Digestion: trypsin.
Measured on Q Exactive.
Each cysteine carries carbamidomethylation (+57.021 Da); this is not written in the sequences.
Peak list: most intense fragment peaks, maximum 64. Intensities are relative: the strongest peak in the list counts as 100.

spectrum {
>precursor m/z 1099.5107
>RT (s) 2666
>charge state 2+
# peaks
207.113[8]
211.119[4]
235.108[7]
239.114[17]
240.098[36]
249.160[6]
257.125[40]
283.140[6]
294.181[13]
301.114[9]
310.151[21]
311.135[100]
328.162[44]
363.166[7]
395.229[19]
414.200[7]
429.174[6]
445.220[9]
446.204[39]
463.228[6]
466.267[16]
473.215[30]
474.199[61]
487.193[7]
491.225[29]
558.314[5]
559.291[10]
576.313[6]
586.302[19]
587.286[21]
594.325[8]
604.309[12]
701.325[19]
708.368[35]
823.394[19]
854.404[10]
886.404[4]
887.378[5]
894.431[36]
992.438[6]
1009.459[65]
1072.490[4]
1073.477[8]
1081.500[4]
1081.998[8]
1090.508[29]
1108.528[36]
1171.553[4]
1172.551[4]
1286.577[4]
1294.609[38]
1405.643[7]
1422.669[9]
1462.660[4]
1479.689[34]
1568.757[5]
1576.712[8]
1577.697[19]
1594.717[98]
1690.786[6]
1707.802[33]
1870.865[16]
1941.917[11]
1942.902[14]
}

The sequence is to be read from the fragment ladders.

For precursor m/z 1099.5107 and charge 2+: neutral mass 2197.007 Da.

The y series is read from the C-terminus and starts from water plus a proton (19.018):
y2 294.181: +275.163 = a gap, perhaps F + K
y3 395.229: +101.048 = T
y4 466.267: +71.038 = A
y5 594.325: +128.058 = Q
y6 708.368: +114.043 = N
y7 823.394: +115.026 = D
y8 894.431: +71.037 = A
y9 1009.459: +115.028 = D
y10 1108.528: +99.069 = V
y11 1294.609: +186.081 = W
y12 1422.669: +128.060 = Q
y13 1479.689: +57.020 = G
y14 1594.717: +115.028 = perhaps D
y15 1707.802: +113.085 = L/I
y16 1870.865: +163.063 = Y
Delta mass, final y ion to intact peptide (MH+): 327.15 = a stretch of undetermined residues

b series read N-terminus first; origin at a proton (1.007):
b2 257.125: +256.118 = perhaps Q + Q
b3 328.162: +71.037 = A
b4 491.225: +163.063 = Y
b5 604.309: +113.084 = L/I

From these steps alone: <256.118>AYL<115.028>GQWVDADNQAT<275.163>. L = Leu or Ile.

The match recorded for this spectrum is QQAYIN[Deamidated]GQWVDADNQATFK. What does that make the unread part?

256.118 = QQ (calculated 256.117)
115.028 = N[Deamidated] (calculated 115.027)
275.163 = FK (calculated 275.163)
Calculated mass 2197.008 Da; observed 2197.007 Da.

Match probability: 99%
Fragment matches:
311.135  b3-NH3
1594.717  y14
1009.459  y9
474.199  b4-NH3
328.162  b3
257.125  b2
1294.609  y11
240.098  b2-NH3
1108.528  y10
894.431  y8
708.368  y6
1479.689  y13
1707.802  y15
473.215  b4-H2O
491.225  b4
587.286  b5-NH3
310.151  b3-H2O
1577.697  y14-NH3
395.229  y3
823.394  y7
701.325  b6-H2O
586.302  b5-H2O
239.114  b2-H2O
466.267  y4
1870.865  y16
294.181  y2
604.309  b5
854.404  y15++
301.114  int N[Deamidated]GQ
1422.669  y12
1073.477  b9-NH3
594.325  y5
1576.712  y14-H2O
207.113  int AY-CO
1405.643  y12-NH3
363.166  int QAY
235.108  int AY
414.200  int IN[Deamidated]GQ
487.193  int N[Deamidated]GQW
576.313  y5-H2O
992.438  y9-NH3
463.228  a4
1690.786  y15-NH3
429.174  int ADNQ
886.404  b8-H2O
1286.577  b11-H2O
1172.551  b10-H2O isotope
1072.490  b9-H2O
1462.660  y13-NH3
1171.553  b10-H2O